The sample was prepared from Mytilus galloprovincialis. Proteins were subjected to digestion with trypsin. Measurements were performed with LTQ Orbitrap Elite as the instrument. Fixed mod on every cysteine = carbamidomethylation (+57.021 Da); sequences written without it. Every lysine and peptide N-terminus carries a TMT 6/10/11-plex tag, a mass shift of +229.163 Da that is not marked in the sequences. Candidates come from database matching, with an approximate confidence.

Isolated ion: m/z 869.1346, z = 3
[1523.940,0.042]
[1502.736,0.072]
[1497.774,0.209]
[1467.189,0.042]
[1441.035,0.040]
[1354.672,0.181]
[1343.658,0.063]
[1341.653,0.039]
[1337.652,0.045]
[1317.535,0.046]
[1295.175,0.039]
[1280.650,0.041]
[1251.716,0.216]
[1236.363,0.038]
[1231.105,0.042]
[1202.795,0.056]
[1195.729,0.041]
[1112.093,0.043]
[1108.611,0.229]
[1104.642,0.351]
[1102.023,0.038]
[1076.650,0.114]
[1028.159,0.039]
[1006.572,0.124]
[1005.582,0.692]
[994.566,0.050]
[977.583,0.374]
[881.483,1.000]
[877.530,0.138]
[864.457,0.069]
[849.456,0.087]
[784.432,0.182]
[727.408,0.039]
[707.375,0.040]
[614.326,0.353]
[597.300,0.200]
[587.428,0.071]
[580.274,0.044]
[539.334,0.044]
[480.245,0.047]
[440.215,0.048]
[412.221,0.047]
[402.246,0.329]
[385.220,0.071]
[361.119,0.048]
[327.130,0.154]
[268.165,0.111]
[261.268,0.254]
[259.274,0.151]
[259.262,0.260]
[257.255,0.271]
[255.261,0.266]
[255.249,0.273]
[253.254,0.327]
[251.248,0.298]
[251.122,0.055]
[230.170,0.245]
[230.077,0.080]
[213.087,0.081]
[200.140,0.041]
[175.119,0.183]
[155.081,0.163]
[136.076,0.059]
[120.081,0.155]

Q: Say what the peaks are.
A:
ion	m/z
y1	175.119
y3	402.246
y5	614.326
y6	727.408
y7	784.432
y8	881.483
y9	994.566
y10	1108.611
y12	1354.672
b1	587.428
b5	1005.582
b6	1104.642
b7	1251.716
b9	1497.774
y3-NH3	385.220
y5-NH3	597.300
y8-NH3	864.457
y12-NH3	1337.652
a5	977.583
a6	1076.650
int. PG	155.081
int. PD	213.087
int. DN	230.077
int. LPG	268.165
int. PDN	327.130
int. MDN	361.119
int. DNLP	440.215
int. PGLPD	480.245
immonium F	120.081
whole tag	230.170

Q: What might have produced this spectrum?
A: KGTMEVFMDNLPGLPDNIR [99%]